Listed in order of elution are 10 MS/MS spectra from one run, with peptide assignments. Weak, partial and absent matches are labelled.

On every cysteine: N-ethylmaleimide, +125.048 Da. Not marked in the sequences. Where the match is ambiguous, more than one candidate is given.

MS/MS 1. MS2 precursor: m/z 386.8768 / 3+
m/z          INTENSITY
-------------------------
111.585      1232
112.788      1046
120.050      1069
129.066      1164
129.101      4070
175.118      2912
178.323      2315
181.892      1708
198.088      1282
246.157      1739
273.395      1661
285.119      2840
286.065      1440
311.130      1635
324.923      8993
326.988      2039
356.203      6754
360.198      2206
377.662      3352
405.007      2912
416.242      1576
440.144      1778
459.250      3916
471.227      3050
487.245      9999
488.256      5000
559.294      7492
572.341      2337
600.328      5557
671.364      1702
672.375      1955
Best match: RQAMIAQNAR (98%)
Elemental formula: C46H83N19O14S
Mass error: -0.2 ppm
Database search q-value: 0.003
Assignments: 175.118 y1, 246.157 y2, 356.203 b3, 360.198 y3, 459.250 a4, 471.227 y4-NH3, 487.245 b4, 488.256 y4, 559.294 y5, 600.328 b5, 671.364 b6, 672.375 y6

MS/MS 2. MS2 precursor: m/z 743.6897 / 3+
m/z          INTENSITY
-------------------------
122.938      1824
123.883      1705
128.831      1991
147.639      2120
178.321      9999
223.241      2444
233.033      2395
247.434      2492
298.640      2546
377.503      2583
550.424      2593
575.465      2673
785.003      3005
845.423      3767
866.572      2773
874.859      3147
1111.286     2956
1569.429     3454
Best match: no confident match

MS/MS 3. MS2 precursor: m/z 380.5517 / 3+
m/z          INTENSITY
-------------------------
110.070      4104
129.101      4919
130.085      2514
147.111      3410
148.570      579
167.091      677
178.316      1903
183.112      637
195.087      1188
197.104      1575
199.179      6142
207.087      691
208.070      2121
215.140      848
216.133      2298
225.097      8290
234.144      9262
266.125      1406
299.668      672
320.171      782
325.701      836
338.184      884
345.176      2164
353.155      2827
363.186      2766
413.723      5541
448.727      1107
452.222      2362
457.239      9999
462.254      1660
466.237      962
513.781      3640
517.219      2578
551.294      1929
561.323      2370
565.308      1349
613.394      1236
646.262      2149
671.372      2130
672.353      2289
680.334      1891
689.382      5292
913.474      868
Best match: LISHQVVESK (99%)
Elemental formula: C50H86N14O16
Mass error: -1.2 ppm
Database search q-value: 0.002
Assignments: 110.070 imm(H), 129.101 y1-H2O, 130.085 y1-NH3, 147.111 y1, 197.104 int SH-CO, 199.179 a2, 207.087 int SH-H2O, 216.133 y2-H2O, 225.097 int SH, 234.144 y2, 266.125 int HQ, 320.171 int ISH-H2O, 338.184 int ISH, 345.176 y3-H2O, 353.155 int SHQ, 363.186 y3, 413.723 y7++, 448.727 y8-NH3++, 452.222 int SHQV, 457.239 y8++, 462.254 y4, 466.237 int ISHQ, 513.781 y9++, 561.323 y5, 671.372 y6-H2O, 672.353 y6-NH3, 689.382 y6, 913.474 y8

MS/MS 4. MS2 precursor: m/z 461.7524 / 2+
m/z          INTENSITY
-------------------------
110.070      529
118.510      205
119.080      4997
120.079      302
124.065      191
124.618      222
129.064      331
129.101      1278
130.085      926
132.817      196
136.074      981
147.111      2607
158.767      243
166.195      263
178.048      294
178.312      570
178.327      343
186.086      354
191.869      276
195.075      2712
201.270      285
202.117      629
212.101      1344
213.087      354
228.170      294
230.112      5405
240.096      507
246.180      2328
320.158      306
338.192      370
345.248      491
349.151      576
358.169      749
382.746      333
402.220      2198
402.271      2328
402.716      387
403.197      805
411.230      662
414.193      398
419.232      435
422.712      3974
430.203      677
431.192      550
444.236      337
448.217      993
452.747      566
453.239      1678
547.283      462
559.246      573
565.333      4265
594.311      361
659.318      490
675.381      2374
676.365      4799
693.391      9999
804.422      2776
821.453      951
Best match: TQQYGVVK (99%)
Elemental formula: C41H67N11O13
Mass error: -1.9 ppm
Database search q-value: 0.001
Assignments: 129.101 y1-H2O, 130.085 y1-NH3, 136.074 imm(Y), 147.111 y1, 202.117 a2, 212.101 b2-H2O, 213.087 b2-NH3, 228.170 y2-H2O, 230.112 b2, 246.180 y2, 320.158 int YGV, 345.248 y3, 349.151 int QYG, 358.169 b3, 402.271 y4, 402.716 y7-NH3++, 411.230 y7++, 448.217 int QYGV, 452.747 precursor-H2O++, 453.239 precursor-NH3++, 565.333 y5, 659.318 b6-H2O, 676.365 y6-NH3, 693.391 y6, 804.422 y7-NH3, 821.453 y7

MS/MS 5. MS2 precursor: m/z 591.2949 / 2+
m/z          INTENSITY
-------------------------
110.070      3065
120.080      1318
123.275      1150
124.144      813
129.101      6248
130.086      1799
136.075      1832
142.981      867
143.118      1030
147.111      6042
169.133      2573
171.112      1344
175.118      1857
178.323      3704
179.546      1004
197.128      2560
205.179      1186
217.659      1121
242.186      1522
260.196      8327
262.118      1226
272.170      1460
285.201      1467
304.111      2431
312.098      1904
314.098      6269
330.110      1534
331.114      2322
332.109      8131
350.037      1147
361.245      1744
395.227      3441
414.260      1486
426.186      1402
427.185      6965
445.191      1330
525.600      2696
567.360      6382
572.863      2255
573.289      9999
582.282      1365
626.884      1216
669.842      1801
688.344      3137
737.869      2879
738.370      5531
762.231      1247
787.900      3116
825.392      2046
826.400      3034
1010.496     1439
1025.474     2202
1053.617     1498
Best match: no confident match

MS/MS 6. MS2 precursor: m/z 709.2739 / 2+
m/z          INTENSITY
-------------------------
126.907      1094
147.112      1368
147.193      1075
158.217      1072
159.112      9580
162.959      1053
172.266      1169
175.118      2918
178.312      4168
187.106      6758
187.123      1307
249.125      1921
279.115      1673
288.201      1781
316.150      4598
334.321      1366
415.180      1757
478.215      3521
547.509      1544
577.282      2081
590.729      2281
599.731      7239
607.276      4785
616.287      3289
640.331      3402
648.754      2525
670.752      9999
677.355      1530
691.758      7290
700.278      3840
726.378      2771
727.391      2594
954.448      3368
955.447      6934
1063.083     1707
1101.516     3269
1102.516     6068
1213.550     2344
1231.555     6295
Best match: none found

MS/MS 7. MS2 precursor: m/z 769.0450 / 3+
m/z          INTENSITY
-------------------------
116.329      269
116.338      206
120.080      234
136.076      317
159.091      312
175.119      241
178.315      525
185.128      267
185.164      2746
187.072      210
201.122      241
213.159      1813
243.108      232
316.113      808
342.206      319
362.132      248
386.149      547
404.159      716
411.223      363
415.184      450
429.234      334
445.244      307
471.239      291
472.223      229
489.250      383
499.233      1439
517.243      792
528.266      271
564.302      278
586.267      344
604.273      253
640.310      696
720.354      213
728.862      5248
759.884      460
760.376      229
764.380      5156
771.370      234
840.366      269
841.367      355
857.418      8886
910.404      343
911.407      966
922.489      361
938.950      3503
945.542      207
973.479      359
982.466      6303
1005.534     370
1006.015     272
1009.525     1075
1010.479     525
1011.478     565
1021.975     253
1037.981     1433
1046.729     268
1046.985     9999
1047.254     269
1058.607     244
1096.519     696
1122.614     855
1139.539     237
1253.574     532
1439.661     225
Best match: none found

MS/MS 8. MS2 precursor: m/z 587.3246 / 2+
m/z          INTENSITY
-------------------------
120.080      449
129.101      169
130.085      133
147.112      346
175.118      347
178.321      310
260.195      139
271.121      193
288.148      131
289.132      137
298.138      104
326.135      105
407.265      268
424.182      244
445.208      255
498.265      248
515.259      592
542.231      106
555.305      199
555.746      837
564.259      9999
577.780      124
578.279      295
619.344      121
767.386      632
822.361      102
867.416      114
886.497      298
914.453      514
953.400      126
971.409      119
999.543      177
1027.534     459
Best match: MRPGLPDFLK (90%)
Elemental formula: C54H88N14O13S
Mass error: -2.5 ppm
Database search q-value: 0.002
Assignments: 120.080 imm(F), 129.101 y1-H2O, 130.085 y1-NH3, 147.112 y1, 260.195 y2, 271.121 b2-NH3, 288.148 b2, 407.265 y3, 555.305 b5, 619.344 y5, 767.386 b7, 886.497 y8, 914.453 b8, 999.543 a9, 1027.534 b9

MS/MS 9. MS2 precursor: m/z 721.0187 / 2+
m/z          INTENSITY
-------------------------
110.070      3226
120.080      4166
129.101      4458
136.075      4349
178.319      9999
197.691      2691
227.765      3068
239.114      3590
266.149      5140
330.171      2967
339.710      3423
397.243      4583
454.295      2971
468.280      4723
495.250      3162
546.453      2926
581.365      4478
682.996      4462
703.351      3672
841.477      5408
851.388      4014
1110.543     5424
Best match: no reliable match

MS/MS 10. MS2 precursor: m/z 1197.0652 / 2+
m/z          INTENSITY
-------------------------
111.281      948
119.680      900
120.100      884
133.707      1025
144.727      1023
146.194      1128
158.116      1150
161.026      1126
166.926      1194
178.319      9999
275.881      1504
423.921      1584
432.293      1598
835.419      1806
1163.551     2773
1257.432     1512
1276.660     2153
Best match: LMELADSDNQLAQEGAFNALDK (60%)
Assignments: 835.419 y8, 1163.551 y11, 1276.660 y12

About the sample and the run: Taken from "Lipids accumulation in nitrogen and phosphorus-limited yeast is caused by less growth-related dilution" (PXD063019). The study covers Yarrowia lipolytica and Rhodotorula toruloides. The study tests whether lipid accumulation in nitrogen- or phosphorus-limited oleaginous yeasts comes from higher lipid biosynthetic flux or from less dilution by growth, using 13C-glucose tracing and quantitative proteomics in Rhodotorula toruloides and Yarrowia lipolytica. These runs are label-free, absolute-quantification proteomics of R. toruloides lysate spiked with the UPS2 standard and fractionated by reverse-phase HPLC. Sample details: strain: IFO0880; material: cells; method: label-free data-dependent acquisition, Orbitrap Fusion Lumos. Proteolysis: trypsin. These are HCD spectra.